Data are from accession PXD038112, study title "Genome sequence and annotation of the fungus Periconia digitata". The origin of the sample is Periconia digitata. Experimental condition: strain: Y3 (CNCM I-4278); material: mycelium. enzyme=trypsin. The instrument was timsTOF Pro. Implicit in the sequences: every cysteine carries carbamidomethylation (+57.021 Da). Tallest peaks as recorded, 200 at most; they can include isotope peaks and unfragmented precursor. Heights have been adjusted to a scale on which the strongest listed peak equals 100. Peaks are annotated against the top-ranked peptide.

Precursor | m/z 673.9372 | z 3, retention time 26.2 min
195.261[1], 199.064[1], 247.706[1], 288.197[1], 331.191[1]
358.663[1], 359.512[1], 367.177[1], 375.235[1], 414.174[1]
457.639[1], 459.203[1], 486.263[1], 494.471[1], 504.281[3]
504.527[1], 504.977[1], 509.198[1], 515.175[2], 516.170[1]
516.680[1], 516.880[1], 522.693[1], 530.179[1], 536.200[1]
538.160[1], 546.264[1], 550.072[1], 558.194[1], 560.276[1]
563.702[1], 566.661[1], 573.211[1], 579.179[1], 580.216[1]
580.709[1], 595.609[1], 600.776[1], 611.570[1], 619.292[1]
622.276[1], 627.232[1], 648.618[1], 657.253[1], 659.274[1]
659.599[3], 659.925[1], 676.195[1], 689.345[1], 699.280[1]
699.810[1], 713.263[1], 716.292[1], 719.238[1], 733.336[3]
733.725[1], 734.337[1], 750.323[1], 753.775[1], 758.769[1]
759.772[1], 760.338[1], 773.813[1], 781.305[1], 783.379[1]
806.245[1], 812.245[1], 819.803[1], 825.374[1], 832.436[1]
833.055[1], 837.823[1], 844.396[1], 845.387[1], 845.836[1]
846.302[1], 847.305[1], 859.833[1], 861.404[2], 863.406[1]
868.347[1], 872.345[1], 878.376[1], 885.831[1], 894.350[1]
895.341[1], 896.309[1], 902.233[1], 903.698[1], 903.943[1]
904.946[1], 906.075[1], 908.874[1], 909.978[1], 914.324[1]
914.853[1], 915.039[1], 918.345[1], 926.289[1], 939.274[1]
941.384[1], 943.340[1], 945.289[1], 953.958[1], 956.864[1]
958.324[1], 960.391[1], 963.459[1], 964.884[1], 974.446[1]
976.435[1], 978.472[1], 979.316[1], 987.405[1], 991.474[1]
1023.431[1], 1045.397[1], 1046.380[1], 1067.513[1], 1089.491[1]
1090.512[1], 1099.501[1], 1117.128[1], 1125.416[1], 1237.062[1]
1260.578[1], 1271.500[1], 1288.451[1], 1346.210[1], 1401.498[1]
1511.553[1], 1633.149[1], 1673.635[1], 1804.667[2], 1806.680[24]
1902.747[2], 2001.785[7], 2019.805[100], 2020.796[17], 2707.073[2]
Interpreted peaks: 288.197 y2, 358.663 y6-NH3²⁺, 367.177 y6²⁺, 375.235 y3, 459.203 b4, 486.263 y4-H2O, 504.281 y4, 515.175 y8²⁺, 619.292 y5, 622.276 b5, 627.232 y10-NH3²⁺, 733.336 y6, 734.337 y6 13C, 750.323 b6, 781.305 y12²⁺, 845.836 y13²⁺, 861.404 y7, 878.376 b7, 894.350 y14-H2O²⁺, 974.446 b8-NH3, 991.474 b8, 1125.416 y9-NH3, 1401.498 b11, 1673.635 y13-NH3, 2019.805 precursor, 2020.796 precursor 13C
Peptide call: TLDEYQQLDQNDESLR with an iron(III) ion in place of three protons (+52.911 Da) (unlocalised) [tentative, 40%]; else something unlisted [tentative, 60%]
Observed mass: 2018.790 Da